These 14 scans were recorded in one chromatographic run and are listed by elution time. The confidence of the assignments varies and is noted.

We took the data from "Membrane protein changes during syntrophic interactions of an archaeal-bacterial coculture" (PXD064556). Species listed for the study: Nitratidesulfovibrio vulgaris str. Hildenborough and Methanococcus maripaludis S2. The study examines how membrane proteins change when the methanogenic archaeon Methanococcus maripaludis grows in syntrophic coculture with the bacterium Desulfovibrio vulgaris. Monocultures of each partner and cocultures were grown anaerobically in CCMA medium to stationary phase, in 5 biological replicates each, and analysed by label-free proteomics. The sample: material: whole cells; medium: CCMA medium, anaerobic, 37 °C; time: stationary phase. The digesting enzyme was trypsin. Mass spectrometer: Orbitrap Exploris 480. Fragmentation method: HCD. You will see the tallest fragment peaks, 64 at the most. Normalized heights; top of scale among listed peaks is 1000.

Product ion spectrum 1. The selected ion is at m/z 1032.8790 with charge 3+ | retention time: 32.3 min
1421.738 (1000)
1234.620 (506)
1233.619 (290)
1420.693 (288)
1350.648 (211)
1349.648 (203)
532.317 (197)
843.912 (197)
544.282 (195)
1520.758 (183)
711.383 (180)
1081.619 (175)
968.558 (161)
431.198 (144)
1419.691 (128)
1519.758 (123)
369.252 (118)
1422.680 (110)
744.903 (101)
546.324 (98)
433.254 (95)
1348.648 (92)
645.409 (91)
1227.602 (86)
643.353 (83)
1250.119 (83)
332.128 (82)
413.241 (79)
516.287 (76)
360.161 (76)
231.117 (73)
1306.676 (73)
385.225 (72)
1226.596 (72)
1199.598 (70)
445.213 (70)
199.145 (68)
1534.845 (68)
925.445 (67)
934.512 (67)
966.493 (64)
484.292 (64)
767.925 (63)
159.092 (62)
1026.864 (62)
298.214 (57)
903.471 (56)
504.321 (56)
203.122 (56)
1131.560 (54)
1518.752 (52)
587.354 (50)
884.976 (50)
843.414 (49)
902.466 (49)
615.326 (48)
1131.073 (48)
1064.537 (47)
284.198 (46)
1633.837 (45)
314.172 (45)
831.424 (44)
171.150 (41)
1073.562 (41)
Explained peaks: 968.558 is y9, 744.903 is y14++, 1073.562 is y21++, 1131.073 is y22++, 1199.598 is y23++, 1250.119 is y24++, 1306.676 is y25++, 966.493 is y27+++, 199.145 is b2, 385.225 is b3, 484.292 is b4, 1064.537 is b20++, 171.150 is a2, 1026.864 is prec-NH3+++, 159.092 is imm(W)
Putative peptide: VVWVLTHDSIGVGEDGPTHQPVEQLGGLR via the M+1 peak
Confidence: fairly confident
Other possibilities: none
Mods: none; Intensity explained: 14%; Stretches of unproven order: S9-D15, G16-Q20, P21-R29

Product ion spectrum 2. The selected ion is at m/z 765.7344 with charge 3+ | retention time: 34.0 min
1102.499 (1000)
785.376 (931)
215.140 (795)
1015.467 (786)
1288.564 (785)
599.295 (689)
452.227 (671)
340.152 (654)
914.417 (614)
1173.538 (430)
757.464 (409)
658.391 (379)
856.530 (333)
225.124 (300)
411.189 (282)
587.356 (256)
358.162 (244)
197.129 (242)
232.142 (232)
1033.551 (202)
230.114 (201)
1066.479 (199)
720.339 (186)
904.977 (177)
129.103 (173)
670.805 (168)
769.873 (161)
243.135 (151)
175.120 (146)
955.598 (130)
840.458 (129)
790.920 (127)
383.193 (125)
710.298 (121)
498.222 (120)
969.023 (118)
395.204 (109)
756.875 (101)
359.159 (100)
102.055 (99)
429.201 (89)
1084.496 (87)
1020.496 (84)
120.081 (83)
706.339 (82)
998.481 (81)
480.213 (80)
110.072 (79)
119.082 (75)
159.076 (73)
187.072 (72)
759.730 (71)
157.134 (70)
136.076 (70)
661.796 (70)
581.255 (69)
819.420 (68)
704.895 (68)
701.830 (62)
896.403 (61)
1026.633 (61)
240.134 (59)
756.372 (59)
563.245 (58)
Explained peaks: 175.120 is y1, 587.356 is y5, 658.391 is y6, 757.464 is y7, 856.530 is y8, 955.598 is y9, 1026.633 is y10, 790.920 is y16++, 840.458 is y17++, 904.977 is y18++, 969.023 is y19++, 1033.551 is y20++, 230.114 is b2, 359.159 is b3, 670.805 is b13++, 720.339 is b14++, 769.873 is b15++, 661.796 is b13-H2O++, 759.730 is prec-H2O+++, 102.055 is imm(E)
Putative peptide: TQEKEVGDGTTTAVVVAGELLR, carrying a sodium ion in place of a proton (+21.982 Da) at an undetermined site
Confidence: fairly confident
Other possibilities: none

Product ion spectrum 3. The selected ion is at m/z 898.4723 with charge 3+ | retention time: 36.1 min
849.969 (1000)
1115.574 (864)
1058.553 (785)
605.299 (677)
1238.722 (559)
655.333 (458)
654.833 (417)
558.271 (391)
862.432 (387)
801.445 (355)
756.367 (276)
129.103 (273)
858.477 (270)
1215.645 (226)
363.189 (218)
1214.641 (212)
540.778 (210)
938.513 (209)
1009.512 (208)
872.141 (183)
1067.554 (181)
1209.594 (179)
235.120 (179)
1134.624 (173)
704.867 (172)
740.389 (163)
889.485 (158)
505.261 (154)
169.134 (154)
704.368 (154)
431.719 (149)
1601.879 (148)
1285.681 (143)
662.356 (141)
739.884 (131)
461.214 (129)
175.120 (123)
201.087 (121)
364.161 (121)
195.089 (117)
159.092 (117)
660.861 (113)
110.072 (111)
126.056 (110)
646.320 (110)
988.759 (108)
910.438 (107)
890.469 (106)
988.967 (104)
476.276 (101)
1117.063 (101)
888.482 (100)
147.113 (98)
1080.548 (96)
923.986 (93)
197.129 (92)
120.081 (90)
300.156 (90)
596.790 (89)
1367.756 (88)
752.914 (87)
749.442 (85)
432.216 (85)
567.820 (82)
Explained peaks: 175.120 is y1, 862.432 is y8, 431.719 is y8++, 1058.553 is y10, 1115.574 is y11, 1214.641 is y12, 1285.681 is y13, 756.367 is b6, 910.438 is b8, 1009.512 is b9, 505.261 is b9++, 1080.548 is b10, 540.778 is b10++, 1209.594 is b11, 605.299 is b11++, 654.833 is b12++, 704.368 is b13++, 739.884 is b14++, 596.790 is b11-NH3++, 646.320 is b12-NH3++, 169.134 is internal PV-CO, 197.129 is internal PV, 201.087 is internal AE, 300.156 is internal VAE, 655.333 is b12++ isotope, 704.867 is b13++ isotope, 740.389 is b14++ isotope, 1215.645 is y12 isotope
Putative peptide: QRLENDPGVAEVVAVGPVPMMAAVSR via the M+1 peak
Confidence: fairly confident
Other possibilities: none
Mods: none; Intensity explained: 51%; Stretches of unproven order: Q1-D6, P7-G8, P17-V18, P19-S25

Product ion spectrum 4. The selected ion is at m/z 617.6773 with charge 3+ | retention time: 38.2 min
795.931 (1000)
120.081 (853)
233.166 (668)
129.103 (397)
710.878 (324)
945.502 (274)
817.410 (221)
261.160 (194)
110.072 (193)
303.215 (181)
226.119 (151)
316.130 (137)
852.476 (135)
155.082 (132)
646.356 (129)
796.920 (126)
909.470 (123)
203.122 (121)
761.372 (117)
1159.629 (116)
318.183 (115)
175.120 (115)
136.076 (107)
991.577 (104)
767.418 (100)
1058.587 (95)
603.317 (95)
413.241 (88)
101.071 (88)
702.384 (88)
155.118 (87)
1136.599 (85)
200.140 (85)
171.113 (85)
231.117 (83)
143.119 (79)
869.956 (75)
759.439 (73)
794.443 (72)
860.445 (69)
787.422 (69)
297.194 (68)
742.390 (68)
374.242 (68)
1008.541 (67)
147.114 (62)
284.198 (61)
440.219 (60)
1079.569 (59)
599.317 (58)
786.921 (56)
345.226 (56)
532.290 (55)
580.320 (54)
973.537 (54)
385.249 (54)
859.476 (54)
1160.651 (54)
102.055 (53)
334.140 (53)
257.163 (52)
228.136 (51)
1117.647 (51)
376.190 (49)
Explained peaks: 175.120 is y1, 345.226 is y3, 702.384 is y6, 817.410 is y7, 945.502 is y8, 1058.587 is y9, 1159.629 is y10, 580.320 is y10++, 710.878 is y13++, 767.418 is y14++, 795.931 is y15++, 852.476 is y16++, 261.160 is b2, 318.183 is b3, 786.921 is y15-H2O++, 787.422 is y15-NH3++, 233.166 is a2, 143.119 is internal LG-CO, 171.113 is internal LG, 228.136 is internal GLG, 284.198 is internal LGL, 102.055 is imm(E), 120.081 is imm(F)
Putative peptide: FLGLGGFTIKDEVELGR
Confidence: confident
Other possibilities: none
Mods: none; Mass error: +8.8 ppm; Intensity explained: 55%; Stretches of unproven order: G5-F7, E12-E14, L15-G16

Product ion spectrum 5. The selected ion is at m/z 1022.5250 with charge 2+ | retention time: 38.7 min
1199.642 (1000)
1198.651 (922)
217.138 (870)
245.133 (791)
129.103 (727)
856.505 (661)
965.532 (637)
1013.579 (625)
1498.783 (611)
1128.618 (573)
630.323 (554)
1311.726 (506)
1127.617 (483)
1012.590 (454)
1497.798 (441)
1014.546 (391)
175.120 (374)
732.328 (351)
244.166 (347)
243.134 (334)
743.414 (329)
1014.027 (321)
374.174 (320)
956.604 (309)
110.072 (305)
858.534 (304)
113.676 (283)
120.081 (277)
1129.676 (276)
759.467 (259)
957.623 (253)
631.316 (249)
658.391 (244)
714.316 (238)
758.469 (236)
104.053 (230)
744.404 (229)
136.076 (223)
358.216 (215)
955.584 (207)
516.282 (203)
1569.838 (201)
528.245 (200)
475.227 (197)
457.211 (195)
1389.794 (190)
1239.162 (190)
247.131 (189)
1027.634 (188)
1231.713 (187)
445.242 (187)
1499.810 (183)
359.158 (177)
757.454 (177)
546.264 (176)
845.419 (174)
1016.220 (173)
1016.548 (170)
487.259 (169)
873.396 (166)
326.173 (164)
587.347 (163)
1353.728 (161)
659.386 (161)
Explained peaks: 244.166 is y2, 358.216 is y3, 445.242 is y4, 516.282 is y5, 630.323 is y6, 743.414 is y7, 856.505 is y8, 1012.590 is y10, 1127.617 is y11, 1198.651 is y12, 1311.726 is y13, 1497.798 is y15, 245.133 is b2, 374.174 is b3, 475.227 is b4, 546.264 is b5, 732.328 is b7, 845.419 is b8, 129.103 is y1-H2O, 457.211 is b4-H2O, 528.245 is b5-H2O, 714.316 is b7-H2O, 217.138 is a2, 243.134 is internal LE, 359.158 is internal ETAG, 104.053 is imm(M), 1128.618 is y11 isotope
Putative peptide: MLETAGEIADGVLINASNPK via the M+1 peak
Confidence: fairly confident
Other possibilities: none
Mods: none; Intensity explained: 51%; Stretches of unproven order: M1-L2, G6-E7, G11-V12, P19-K20

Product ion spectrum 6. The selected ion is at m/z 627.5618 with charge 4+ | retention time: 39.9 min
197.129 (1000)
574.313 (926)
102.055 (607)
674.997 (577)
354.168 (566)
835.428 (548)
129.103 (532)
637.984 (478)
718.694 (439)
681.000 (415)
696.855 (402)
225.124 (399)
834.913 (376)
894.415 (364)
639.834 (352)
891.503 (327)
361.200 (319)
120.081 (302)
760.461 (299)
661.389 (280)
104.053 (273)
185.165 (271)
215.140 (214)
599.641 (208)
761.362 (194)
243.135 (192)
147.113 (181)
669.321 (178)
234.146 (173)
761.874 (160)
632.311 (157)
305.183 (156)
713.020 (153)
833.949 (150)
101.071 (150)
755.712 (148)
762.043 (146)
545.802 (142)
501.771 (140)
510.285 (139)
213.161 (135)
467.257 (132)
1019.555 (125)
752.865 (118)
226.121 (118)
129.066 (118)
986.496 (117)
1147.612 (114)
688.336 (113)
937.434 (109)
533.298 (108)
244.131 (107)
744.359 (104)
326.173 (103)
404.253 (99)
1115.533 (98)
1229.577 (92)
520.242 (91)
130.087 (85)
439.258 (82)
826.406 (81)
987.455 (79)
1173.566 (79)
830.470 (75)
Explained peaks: 147.113 is y1, 234.146 is y2, 305.183 is y3, 404.253 is y4, 533.298 is y5, 661.389 is y6, 760.461 is y7, 891.503 is y8, 1019.555 is y9, 510.285 is y9++, 545.802 is y10++, 1147.612 is y11, 574.313 is y11++, 639.834 is y12++, 696.855 is y13++, 834.913 is y15++, 599.641 is y16+++, 674.997 is y18+++, 755.712 is y20+++, 243.135 is b2, 986.496 is b8, 1115.533 is b9, 1229.577 is b10, 129.103 is y1-H2O, 130.087 is y1-NH3, 501.771 is y9-NH3++, 688.336 is y13-NH3++, 752.865 is y14-NH3++, 826.406 is y15-NH3++, 225.124 is b2-H2O, 354.168 is b3-H2O, 467.257 is b4-H2O, 102.055 is a1, 215.140 is a2, 129.066 is internal GA, 226.121 is internal D[Dehydrated]K, 101.071 is imm(Q), 104.053 is imm(M), 120.081 is imm(F)
Putative peptide: EIELED[Dehydrated]KFENMGAQMVKEVASK
Confidence: tentative
Other possibilities: EIELE[Dehydrated]DKFENMGAQMVKEVASK (doubtful); EIE[Dehydrated]LEDKFENMGAQMVKEVASK (doubtful)

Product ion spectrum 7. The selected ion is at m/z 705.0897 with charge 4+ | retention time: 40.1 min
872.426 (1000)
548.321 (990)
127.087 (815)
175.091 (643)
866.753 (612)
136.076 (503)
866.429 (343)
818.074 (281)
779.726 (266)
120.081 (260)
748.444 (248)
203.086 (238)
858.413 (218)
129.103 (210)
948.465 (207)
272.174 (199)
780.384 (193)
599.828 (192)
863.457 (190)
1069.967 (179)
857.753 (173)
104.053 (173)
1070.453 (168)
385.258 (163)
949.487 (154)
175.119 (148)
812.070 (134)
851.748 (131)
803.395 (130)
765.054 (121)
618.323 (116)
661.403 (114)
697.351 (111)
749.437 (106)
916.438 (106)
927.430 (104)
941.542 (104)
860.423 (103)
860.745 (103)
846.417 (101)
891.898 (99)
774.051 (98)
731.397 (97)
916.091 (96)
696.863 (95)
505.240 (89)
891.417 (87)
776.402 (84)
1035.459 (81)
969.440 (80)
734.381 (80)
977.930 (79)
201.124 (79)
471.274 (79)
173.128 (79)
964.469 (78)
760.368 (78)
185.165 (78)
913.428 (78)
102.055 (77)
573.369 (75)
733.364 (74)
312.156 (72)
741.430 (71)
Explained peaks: 175.119 is y1, 272.174 is y2, 385.258 is y3, 548.321 is y4, 661.403 is y5, 748.444 is y6, 863.457 is y7, 818.074 is y21+++, 872.426 is y22+++, 916.091 is y23+++, 203.086 is b2, 1070.453 is b9, 891.898 is b15++, 927.430 is b16++, 977.930 is b17++, 1035.459 is b18++, 731.397 is y6-NH3, 969.440 is b17-NH3++, 1069.967 is b19-H2O++, 175.091 is a2, 173.128 is internal SI-CO, 201.124 is internal SI, 102.055 is imm(E), 104.053 is imm(M), 136.076 is imm(Y)
Putative peptide: AMYDGIQRPLNEIENATDSIYIPR, carrying a calcium ion in place of two protons (+37.947 Da) at an undetermined site
Confidence: fairly confident
Other possibilities: none

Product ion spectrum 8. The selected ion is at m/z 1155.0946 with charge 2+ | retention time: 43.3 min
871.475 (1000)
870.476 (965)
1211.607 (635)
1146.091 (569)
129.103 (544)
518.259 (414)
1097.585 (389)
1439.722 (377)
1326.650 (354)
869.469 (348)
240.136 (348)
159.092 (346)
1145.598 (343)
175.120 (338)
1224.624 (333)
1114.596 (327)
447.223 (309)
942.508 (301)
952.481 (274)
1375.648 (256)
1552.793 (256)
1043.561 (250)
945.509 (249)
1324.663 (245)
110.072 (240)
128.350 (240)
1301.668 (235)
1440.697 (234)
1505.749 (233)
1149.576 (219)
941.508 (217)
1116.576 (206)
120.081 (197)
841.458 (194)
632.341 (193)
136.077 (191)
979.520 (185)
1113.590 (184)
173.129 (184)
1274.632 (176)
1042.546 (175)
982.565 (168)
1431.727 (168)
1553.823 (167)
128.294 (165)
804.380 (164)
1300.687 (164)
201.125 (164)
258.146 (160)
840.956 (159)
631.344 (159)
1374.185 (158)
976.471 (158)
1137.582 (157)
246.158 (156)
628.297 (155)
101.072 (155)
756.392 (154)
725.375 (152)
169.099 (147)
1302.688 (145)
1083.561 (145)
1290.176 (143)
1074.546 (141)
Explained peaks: 175.120 is y1, 246.158 is y2, 945.509 is y9, 1074.546 is y10, 1211.607 is y11, 1326.650 is y12, 1439.722 is y13, 1552.793 is y14, 840.956 is y15++, 1083.561 is y19++, 628.297 is b6, 756.392 is b7, 869.469 is b8, 982.565 is b9, 1097.585 is b10, 1505.749 is b14, 1145.598 is prec-H2O++, 1146.091 is prec-NH3++, 240.136 is internal ASV-H2O, 258.146 is internal ASV, 110.072 is imm(H), 841.458 is y15++ isotope, 870.476 is b8 isotope, 871.475 is b8 2nd isotope
Putative peptide: AANELEKLLDHEAASVLEEAR via the M+1 peak
Confidence: confident
Other possibilities: none
Mods: none; Intensity explained: 48%; Stretches of unproven order: N3-E6, S15-E19

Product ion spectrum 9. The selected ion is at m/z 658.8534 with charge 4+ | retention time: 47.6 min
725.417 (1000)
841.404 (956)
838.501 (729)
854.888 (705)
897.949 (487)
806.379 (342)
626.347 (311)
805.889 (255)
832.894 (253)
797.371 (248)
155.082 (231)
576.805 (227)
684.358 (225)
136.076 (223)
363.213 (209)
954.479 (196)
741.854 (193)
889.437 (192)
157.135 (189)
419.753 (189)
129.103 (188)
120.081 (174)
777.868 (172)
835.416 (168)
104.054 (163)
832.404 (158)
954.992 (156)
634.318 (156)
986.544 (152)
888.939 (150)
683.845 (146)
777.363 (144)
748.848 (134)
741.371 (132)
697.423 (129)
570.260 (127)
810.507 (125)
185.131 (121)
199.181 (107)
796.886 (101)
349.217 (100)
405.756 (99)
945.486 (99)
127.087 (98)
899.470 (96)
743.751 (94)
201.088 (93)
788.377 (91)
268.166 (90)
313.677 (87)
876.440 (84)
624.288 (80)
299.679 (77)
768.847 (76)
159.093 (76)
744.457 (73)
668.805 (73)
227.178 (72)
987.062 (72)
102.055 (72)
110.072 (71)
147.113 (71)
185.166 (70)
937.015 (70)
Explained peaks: 147.113 is y1, 744.457 is y7, 576.805 is y11++, 634.318 is y12++, 683.845 is y13++, 741.371 is y14++, 805.889 is y15++, 841.404 is y16++, 897.949 is y17++, 954.479 is y18++, 626.347 is b5, 313.677 is b5++, 725.417 is b6, 363.213 is b6++, 838.501 is b7, 419.753 is b7++, 129.103 is y1-H2O, 796.886 is y15-H2O++, 797.371 is y15-NH3++, 832.404 is y16-H2O++, 832.894 is y16-NH3++, 888.939 is y17-H2O++, 889.437 is y17-NH3++, 945.486 is y18-H2O++, 697.423 is a6, 810.507 is a7, 157.135 is internal IA-CO, 185.131 is internal IA, 201.088 is internal AE, 102.055 is imm(E), 104.054 is imm(M)
Putative peptide: MQRPLVIIAEDVDGEALATLVVNK with a potassium ion in place of a proton (+37.956 Da); the site is not settled
Confidence: tentative
Other possibilities: none

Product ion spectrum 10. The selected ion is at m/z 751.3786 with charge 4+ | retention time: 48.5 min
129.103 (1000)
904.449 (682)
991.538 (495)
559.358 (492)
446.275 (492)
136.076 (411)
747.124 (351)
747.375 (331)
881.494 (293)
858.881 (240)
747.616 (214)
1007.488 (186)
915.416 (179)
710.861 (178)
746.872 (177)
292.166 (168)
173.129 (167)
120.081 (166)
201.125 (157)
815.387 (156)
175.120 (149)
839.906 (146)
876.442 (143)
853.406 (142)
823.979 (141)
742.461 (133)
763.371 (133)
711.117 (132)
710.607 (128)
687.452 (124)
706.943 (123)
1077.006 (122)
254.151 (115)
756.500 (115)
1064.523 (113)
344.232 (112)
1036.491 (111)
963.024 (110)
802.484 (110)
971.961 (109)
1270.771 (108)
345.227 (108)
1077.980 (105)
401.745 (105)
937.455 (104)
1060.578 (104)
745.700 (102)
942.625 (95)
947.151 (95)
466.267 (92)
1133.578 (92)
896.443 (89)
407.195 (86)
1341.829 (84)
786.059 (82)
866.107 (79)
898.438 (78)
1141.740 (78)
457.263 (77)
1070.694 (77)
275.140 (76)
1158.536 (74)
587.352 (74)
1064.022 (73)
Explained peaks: 175.120 is y1, 345.227 is y3, 446.275 is y4, 559.358 is y5, 687.452 is y6, 344.232 is y6++, 802.484 is y7, 401.745 is y7++, 466.267 is y8++, 1133.578 is y10, 858.881 is y15++, 915.416 is y16++, 971.961 is y17++, 1007.488 is y18++, 1064.022 is y19++, 747.375 is y20+++, 866.107 is y23+++, 904.449 is y24+++, 947.151 is y25+++, 292.166 is b2, 407.195 is b3, 763.371 is b6, 876.442 is b7, 1060.578 is b9, 1036.491 is b18++, 1158.536 is b20++, 815.387 is b21+++, 457.263 is y8-H2O++, 275.140 is b2-NH3, 746.872 is prec-H2O++++, 747.124 is prec-NH3++++, 173.129 is internal LS-CO, 201.125 is internal LS, 136.076 is imm(Y), 1064.523 is y19++ isotope
Putative peptide: YKDLQDIIAILGMDELSDEDKLTVAR + a potassium ion in place of a proton (+37.956 Da) (site open)
Confidence: fairly confident
Other possibilities: none

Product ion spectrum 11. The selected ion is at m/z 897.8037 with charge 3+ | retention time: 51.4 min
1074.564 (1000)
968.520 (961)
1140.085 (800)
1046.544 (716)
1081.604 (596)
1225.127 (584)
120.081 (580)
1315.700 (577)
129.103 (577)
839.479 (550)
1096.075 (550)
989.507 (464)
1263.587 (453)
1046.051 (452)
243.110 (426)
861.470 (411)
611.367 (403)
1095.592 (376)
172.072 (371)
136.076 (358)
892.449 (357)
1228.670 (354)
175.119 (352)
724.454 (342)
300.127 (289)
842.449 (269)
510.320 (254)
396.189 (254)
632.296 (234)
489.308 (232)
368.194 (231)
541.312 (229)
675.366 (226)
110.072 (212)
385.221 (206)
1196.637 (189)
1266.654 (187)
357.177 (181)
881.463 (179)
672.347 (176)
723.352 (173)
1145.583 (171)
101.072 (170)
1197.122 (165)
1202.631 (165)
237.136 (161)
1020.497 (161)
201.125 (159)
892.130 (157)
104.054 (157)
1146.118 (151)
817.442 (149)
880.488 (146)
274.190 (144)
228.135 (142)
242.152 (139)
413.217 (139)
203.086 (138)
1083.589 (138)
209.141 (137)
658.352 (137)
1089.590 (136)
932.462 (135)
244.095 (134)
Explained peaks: no ion series assigned
Putative peptide: none found

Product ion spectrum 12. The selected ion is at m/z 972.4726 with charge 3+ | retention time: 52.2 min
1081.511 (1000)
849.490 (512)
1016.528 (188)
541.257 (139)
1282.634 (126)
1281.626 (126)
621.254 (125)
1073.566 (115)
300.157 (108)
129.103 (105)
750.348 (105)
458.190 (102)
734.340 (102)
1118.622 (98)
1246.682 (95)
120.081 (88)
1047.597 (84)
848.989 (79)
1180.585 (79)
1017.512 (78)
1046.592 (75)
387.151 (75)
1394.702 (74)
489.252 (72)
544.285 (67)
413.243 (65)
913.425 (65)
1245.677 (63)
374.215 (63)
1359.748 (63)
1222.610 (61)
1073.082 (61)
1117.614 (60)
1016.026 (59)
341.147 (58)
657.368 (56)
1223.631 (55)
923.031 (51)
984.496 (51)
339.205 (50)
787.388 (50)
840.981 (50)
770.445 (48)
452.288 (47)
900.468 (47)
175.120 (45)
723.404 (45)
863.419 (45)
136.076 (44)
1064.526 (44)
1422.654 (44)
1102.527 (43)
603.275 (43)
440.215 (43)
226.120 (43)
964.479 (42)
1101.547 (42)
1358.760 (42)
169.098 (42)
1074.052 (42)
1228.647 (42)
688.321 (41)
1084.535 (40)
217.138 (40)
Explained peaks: 175.120 is y1, 374.215 is y3, 603.275 is y5, 750.348 is y6, 913.425 is y7, 1081.511 is y9, 541.257 is y9++, 1180.585 is y10, 1281.626 is y11, 1394.702 is y12, 387.151 is b4, 458.190 is b5, 621.254 is b6, 734.340 is b7, 300.157 is internal LGE, 413.243 is internal EAVI, 120.081 is imm(F), 136.076 is imm(Y), 1282.634 is y11 isotope
Putative peptide: ADAEAYLGETVTEAVITVPAYFNDAQR via the M+1 peak
Confidence: fairly confident
Other possibilities: none
Mods: none; Intensity explained: 45%; Stretches of unproven order: A1-E4, G8-V15, P19-A20, N23-D24, A25-Q26

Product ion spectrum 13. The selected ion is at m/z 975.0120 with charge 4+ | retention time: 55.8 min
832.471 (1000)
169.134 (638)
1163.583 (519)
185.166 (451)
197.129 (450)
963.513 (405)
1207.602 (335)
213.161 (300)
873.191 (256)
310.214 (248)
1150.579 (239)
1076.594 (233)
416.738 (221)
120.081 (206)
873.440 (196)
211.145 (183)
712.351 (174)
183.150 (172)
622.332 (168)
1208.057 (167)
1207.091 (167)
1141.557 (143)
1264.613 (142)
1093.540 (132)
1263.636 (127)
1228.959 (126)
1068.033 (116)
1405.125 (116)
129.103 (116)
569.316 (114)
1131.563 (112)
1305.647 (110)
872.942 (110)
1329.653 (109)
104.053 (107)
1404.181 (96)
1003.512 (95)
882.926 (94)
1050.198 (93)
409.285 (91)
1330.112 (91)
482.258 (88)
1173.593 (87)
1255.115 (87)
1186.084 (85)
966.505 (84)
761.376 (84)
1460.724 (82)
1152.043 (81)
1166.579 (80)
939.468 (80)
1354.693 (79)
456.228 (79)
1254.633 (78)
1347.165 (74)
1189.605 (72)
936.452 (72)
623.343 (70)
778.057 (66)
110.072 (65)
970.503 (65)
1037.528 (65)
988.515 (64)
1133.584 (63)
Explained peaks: 622.332 is y6, 832.471 is y8, 416.738 is y8++, 963.513 is y9, 482.258 is y9++, 1076.594 is y10, 1354.693 is y12, 1150.579 is y20++, 1186.084 is y21++, 1254.633 is y22++, 1347.165 is y25++, 1404.181 is y26++, 936.452 is y26+++, 1460.724 is y27++, 1093.540 is y30+++, 1163.583 is y32+++, 1228.959 is y34+++, 213.161 is b2, 310.214 is b3, 409.285 is b4, 1141.557 is y20-H2O++, 1263.636 is b24-NH3++, 185.166 is a2, 970.503 is prec-H2O++++, 169.134 is internal PV-CO, 183.150 is internal LP-CO, 197.129 is internal PV, 211.145 is internal LP, 456.228 is internal PLMN, 569.316 is internal PLMNI, 104.053 is imm(M), 110.072 is imm(H), 120.081 is imm(F)
Putative peptide: VLPVPLMNIINGGAHAPNNLDIQEFMIMPIGAATFR and a sodium ion in place of a proton (+21.982 Da), position not fixed by the fragments
Confidence: tentative
Other possibilities: none

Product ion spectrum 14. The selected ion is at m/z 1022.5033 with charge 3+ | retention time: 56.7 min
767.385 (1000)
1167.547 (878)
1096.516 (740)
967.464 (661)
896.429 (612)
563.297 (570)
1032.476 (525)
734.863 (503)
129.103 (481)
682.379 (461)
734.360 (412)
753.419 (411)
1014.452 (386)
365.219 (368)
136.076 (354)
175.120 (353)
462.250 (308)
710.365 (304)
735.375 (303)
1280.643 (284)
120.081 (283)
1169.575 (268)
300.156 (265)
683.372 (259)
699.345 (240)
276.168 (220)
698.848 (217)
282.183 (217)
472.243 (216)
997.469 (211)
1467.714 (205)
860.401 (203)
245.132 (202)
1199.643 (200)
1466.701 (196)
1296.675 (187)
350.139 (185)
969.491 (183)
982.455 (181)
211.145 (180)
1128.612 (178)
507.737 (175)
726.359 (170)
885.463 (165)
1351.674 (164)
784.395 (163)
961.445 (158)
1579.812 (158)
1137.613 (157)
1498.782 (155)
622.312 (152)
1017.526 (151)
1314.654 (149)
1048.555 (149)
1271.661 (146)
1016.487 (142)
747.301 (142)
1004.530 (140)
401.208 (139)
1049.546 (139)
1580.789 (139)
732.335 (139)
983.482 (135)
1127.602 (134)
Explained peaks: 175.120 is y1, 276.168 is y2, 462.250 is y3, 563.297 is y4, 710.365 is y5, 767.385 is y6, 896.429 is y7, 967.464 is y8, 1096.516 is y9, 1167.547 is y10, 1280.643 is y11, 1351.674 is y12, 1466.701 is y13, 1579.812 is y14, 350.139 is b3, 747.301 is b7, 860.401 is b8, 961.445 is b9, 1032.476 is b10, 1014.452 is b10-H2O, 1467.714 is b15-H2O, 1580.789 is b16-H2O, 1016.487 is prec-NH3+++, 211.145 is internal PL, 282.183 is internal APL, 300.156 is internal ALD, 401.208 is internal TALD, 120.081 is imm(F)
Putative peptide: TTM[Oxidation]PDNALTAPLATALDALAEAEGFTWTR via the M+1 peak
Confidence: confident
Other possibilities: none
Mods: oxidation on M3; Intensity explained: 54%; Stretches of unproven order: T1-M3, P4-A7, P11-A15